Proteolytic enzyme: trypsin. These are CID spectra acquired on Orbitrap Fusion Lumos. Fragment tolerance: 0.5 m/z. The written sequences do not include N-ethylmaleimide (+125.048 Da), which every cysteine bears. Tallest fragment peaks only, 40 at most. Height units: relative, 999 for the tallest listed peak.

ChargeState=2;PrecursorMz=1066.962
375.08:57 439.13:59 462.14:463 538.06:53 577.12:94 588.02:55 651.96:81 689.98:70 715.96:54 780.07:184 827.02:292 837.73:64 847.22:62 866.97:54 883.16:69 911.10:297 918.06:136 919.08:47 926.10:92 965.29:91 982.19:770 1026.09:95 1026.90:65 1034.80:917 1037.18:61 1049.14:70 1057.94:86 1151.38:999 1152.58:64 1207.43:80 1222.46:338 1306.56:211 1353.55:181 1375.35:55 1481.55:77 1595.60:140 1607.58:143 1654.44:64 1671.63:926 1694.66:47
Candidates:
1) HN(-nh3)GM(ox)VNQMAPQVSYDPSMK (70%)
Measured neutral mass: 2131.909 Da
Peak annotations:
  439.13 b(4)
  462.14 y(4)
  538.06 b(5)
  577.12 y(5)
  651.96 b(6)
  780.07 b(7)
  827.02 y(7)
  883.16 a(8)
  911.10 b(8)
  926.10 y(8)
  965.29 b(9)-NH3
  982.19 b(9)
  1057.94 parent-H2O^2
  1151.38 y(10)
  1207.43 b(11)
  1222.46 y(11)
  1306.56 b(12)
  1353.55 y(12)
  1375.35 b(13)-H2O
  1481.55 y(13)
  1595.60 y(14)
  1654.44 b(15)-NH3
  1671.63 b(15)
  1694.66 y(15)